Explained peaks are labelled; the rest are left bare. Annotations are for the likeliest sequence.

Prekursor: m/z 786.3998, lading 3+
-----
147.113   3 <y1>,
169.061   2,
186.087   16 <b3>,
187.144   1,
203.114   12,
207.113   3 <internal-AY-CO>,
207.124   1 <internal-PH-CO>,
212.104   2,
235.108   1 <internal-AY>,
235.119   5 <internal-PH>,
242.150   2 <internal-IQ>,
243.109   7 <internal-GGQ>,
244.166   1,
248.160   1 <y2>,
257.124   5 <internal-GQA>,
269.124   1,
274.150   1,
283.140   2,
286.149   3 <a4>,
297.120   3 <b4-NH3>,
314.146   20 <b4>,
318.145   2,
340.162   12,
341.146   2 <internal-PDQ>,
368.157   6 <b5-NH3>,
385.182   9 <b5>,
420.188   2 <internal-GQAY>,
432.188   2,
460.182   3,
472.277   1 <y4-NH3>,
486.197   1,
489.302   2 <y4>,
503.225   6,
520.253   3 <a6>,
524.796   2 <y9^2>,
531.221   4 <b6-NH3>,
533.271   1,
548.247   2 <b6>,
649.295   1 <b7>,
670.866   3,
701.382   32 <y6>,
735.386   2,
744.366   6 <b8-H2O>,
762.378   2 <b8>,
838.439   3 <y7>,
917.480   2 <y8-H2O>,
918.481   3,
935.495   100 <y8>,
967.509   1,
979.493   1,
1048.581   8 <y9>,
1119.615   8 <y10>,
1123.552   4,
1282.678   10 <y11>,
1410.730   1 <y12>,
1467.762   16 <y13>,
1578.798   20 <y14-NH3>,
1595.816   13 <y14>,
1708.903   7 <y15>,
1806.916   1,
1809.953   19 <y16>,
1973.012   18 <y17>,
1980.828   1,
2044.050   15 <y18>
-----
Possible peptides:
* AGGQAYTIQGQYAIPHPDQLTK (99%)
PTMs: none; Calculated mass: 2356.1812 Da; Intensity explained: 85%; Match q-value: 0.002; Organism: Mus musculus; Observed mass: 2356.178 Da; Specificity: one end was not made by the enzyme; Order taken from the database: A1-G3, P17-D18, Q19-L20

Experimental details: The sample was obtained from Mus musculus. The study identifies RNA sequence elements in mouse 3′ UTRs that direct transcripts to neurites, using a massively parallel reporter assay in neuronal cell lines. Proteins binding the identified localization elements were found by pull-down with desthiobiotinylated RNA probes from lysates of differentiated CAD or N2a cells, followed by LC-MS/MS. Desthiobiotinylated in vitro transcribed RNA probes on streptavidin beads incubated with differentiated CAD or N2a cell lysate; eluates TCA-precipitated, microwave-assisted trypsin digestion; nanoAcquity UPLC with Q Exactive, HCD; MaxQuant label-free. Sample conditions: material: RNA pull-down eluate from differentiated neuronal cell lysate; extract: desthiobiotinylated RNA affinity purification. Cleaved with trypsin. The spectra were recorded on Q Exactive HF. Fragments with a clear isotope pattern were recalculated as singly charged ions.